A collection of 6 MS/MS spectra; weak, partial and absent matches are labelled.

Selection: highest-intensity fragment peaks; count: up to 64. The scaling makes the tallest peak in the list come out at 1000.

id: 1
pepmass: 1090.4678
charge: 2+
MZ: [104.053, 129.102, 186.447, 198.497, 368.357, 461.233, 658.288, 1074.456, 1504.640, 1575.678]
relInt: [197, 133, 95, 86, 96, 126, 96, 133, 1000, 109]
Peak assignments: no assignments
Rank 1: unknown

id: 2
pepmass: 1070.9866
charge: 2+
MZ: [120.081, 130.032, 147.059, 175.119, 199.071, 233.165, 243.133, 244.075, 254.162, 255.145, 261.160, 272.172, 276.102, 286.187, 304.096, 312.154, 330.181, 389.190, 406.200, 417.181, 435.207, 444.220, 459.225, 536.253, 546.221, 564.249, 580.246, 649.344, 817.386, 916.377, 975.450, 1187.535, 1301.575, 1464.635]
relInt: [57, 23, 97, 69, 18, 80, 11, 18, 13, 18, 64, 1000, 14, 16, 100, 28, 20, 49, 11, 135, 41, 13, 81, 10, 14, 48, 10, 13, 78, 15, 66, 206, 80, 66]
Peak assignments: no assignments
Rank 1: unknown

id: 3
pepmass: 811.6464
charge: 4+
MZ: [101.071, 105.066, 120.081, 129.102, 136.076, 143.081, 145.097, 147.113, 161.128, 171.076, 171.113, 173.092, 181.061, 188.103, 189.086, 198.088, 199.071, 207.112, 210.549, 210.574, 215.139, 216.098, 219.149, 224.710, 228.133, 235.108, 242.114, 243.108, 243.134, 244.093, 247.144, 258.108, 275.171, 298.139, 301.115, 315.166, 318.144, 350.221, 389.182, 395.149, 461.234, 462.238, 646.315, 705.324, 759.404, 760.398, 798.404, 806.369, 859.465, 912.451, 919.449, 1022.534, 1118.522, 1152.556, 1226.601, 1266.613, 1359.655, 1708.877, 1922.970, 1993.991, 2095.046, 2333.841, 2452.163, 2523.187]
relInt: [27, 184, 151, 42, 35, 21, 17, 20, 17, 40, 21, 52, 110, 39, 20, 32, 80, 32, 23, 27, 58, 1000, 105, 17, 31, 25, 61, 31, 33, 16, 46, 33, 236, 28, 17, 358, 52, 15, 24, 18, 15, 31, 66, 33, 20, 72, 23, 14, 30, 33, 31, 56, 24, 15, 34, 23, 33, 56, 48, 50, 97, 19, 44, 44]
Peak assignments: no assignments
Rank 1: no peptide assigned

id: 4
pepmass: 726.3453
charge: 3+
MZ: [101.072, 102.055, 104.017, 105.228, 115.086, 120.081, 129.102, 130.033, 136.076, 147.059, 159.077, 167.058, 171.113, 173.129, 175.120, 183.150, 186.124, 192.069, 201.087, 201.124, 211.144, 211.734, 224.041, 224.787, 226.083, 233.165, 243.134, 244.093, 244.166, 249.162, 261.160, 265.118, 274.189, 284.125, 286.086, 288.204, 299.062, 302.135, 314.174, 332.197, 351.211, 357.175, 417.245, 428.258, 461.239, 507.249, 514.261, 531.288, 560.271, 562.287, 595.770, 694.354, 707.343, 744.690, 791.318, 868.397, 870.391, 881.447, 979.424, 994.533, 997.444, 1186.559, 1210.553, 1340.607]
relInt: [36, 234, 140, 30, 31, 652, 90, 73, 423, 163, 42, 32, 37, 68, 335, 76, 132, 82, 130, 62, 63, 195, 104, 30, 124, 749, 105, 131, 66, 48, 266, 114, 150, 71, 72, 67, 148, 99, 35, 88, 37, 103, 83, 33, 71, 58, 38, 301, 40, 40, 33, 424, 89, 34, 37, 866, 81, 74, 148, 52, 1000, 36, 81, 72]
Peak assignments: {"997.44": "y(7)", "868.40": "y(6)", "233.17": "a(2)", "120.08": "imm F", "694.35": "y(5)", "136.08": "imm Y", "175.12": "y(1)", "531.29": "y(4)", "261.16": "b(2)", "102.06": "imm E", "274.19": "y(2)", "979.42": "y(7)-H2O", "244.09": "internal-EN", "201.09": "internal-AE", "226.08": "internal-EN-H2O", "265.12": "internal-TY", "243.13": "internal-LE", "357.18": "internal-LEN", "302.14": "internal-AET", "707.34": "b(6)-H2O", "332.20": "b(3)", "417.25": "y(3)", "1210.55": "y(9)", "461.24": "b(4)", "284.13": "internal-AET-H2O", "507.25": "internal-ETYL", "562.29": "b(5)", "514.26": "y(4)-NH3", "314.17": "internal-IAE"}
Rank 1: FIAETYLENVEC[+71.0371]YNE[+14.0157]VR 0.40

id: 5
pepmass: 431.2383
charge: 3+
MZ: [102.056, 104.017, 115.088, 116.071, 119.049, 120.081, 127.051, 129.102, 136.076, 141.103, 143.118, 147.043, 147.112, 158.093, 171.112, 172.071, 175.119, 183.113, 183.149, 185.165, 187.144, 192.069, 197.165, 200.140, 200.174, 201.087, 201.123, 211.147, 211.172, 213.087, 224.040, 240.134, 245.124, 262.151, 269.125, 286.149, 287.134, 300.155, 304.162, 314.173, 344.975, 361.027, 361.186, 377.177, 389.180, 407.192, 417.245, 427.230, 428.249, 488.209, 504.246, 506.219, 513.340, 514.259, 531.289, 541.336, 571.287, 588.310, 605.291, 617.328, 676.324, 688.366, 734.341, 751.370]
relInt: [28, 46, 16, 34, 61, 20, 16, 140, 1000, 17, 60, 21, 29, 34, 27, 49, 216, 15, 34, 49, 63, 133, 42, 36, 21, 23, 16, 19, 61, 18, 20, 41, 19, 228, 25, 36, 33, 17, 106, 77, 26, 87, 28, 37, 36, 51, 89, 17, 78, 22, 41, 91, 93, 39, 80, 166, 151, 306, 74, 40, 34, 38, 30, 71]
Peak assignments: {"136.08": "imm Y", "588.31": "y(5)", "175.12": "y(1)", "541.34": "b(5)", "571.29": "y(5)-NH3", "304.16": "y(2)", "513.34": "a(5)", "417.25": "y(3)", "531.29": "y(4)", "428.25": "b(4)", "314.17": "internal-E[Methyl]GI", "751.37": "y(6)", "143.12": "internal-GI-CO", "172.07": "internal-GN", "514.26": "y(4)-NH3", "286.15": "y(2)-H2O", "158.09": "y(1)-NH3", "287.13": "y(2)-NH3", "734.34": "y(6)-NH3", "102.06": "imm E", "171.11": "internal-GI", "201.09": "internal-E[Methyl]G", "200.17": "a(2)", "211.15": "b(2)-NH3", "300.16": "internal-VE[Methyl]G"}
Rank 1: KVE[Methyl]GIYGNIER 0.85
Precursor error: -0.1 ppm
From protein: Leucine dehydrogenase (yqiT, P54531)
Protein's organism: Bacillus subtilis

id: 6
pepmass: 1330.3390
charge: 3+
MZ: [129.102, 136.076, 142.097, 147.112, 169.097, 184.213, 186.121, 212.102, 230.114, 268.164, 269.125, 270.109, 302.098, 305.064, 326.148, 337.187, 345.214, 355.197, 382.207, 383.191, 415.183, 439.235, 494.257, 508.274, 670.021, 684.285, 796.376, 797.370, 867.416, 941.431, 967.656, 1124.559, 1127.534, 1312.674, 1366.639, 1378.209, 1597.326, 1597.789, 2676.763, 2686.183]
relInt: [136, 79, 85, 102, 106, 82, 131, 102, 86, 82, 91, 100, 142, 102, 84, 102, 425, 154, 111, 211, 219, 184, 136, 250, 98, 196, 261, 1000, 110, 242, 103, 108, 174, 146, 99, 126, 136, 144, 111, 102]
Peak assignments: {"345.21": "y(3)", "796.38": "b(8)", "508.27": "y(4)", "941.43": "y(8)", "415.18": "b(4)", "1127.53": "y(10)", "1312.67": "y(24)++", "302.10": "internal-GED", "129.10": "y(1)-H2O", "1597.33": "y(29)++", "1378.21": "y(25)++", "382.21": "internal-PNGI", "1124.56": "y(21)-NH3++", "147.11": "y(1)", "269.13": "internal-PNG", "326.15": "internal-PNN", "268.16": "internal-GIP", "136.08": "imm Y"}
Rank 1: IGEDPNGIPNNLMPYVAQ[Deamidated]VAVGKLEQLSVFGNDYPTK 0.35; else IGEDPNGIPNNLMPYVAQVAVGKLEQ[Deamidated]LSVFGNDYPTK 0.35; else IGEDPN[Deamidated]GIPNNLMPYVAQVAVGKLEQLSVFGNDYPTK 0.05
The peaks do not settle the modification site.

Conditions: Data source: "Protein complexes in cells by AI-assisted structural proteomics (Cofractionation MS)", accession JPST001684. The sample was taken from Bacillus subtilis subsp. subtilis str. 168. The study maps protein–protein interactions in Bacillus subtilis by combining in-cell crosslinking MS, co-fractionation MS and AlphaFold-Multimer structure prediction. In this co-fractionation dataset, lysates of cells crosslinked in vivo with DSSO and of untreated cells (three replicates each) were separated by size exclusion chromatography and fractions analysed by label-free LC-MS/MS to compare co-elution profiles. Proteins were digested with trypsin. Instrument used: Q Exactive.